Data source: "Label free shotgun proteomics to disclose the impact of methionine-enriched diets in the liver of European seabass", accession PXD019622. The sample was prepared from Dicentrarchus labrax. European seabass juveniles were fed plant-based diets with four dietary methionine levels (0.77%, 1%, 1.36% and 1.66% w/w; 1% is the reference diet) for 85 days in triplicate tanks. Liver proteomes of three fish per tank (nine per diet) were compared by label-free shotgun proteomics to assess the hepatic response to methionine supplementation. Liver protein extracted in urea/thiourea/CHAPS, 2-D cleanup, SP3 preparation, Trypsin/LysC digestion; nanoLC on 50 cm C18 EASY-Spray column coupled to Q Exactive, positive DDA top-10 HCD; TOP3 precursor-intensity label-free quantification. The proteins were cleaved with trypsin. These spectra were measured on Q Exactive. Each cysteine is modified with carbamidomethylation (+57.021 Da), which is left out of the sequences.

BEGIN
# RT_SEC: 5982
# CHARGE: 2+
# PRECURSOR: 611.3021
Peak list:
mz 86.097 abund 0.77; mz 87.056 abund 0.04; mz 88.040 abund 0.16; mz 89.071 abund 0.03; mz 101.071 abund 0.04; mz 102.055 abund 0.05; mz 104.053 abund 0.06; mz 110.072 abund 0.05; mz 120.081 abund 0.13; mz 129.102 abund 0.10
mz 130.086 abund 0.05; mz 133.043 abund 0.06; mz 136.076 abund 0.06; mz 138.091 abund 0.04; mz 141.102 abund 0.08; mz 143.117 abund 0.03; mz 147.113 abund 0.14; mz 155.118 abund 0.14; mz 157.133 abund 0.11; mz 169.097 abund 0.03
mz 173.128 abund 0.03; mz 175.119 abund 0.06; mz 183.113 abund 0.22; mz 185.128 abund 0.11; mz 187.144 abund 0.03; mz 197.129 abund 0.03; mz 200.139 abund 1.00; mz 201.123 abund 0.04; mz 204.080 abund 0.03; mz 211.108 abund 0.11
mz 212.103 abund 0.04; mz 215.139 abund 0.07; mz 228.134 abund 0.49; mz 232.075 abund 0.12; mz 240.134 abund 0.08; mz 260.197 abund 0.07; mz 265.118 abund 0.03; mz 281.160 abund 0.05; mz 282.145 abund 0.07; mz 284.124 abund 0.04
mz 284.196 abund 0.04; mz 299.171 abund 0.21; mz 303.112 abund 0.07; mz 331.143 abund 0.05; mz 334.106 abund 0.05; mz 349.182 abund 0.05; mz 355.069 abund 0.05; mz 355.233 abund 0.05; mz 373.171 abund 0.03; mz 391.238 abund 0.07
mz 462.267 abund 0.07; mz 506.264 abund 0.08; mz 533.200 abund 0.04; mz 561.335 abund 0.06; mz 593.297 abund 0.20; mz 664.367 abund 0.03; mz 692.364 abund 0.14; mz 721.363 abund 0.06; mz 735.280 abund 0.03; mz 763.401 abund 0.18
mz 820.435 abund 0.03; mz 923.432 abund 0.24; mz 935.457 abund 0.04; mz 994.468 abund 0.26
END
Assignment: NLACAVSDMLK
Chance of being right: 99%
Chemical formula: C50H88N14O17S2 | Explained intensity: 73% | Bond coverage: 9 of 10 | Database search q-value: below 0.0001 | Precursor neutral mass: 1220.590 Da | Order not fixed by the main ion series: N1-L2
Explained peaks: y1 at 147.113, y2 at 260.197, y3 at 391.238, y4 at 506.264, y5 at 593.297, y6 at 692.364, y7 at 763.401, y8 at 923.432, y9 at 994.468, b2 at 228.134, b3 at 299.171, y1-H2O at 129.102, y1-NH3 at 130.086, b2-NH3 at 211.108, b3-H2O at 281.160, b3-NH3 at 282.145, a1 at 87.056, a2 at 200.139, int LA-CO at 157.133, int LA at 185.128, int AC-CO at 204.080, int AC at 232.075, int ACA at 303.112, int CAV at 331.143, int SDM at 334.106, int AVSD at 373.171, L/I immonium at 86.097, D immonium at 88.040, M immonium at 104.053, C(cam) immonium at 133.043